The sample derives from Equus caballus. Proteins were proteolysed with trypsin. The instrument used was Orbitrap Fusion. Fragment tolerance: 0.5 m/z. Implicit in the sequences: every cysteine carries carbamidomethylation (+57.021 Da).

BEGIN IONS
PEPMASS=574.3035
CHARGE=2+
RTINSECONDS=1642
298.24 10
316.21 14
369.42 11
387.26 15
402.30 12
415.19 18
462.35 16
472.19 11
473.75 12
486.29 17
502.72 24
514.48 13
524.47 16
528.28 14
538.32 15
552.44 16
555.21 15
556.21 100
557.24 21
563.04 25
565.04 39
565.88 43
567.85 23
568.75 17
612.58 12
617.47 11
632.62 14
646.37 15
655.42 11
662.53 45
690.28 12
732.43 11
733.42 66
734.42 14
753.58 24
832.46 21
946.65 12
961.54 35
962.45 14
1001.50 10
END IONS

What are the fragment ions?
462.35 is y3; 662.53 is y5; 733.42 is y6; 832.46 is y7; 961.54 is y8; 316.21 is b3; 415.19 is b4; 486.29 is b5; 1001.50 is b9; 298.24 is b3-H2O; 387.26 is a4; 565.04 is p-H2O^2+; 734.42 is y6 M+1; 962.45 is y8 M+1

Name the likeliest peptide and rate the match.
VSEVASLWEK
Posterior probability: 99%
Other contenders: none in contention

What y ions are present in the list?
y3, y5, y6, y7 and y8.

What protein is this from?
Spectrin alpha, erythrocytic 1 (SPTA1, F6ZK25), residues 653 to 662.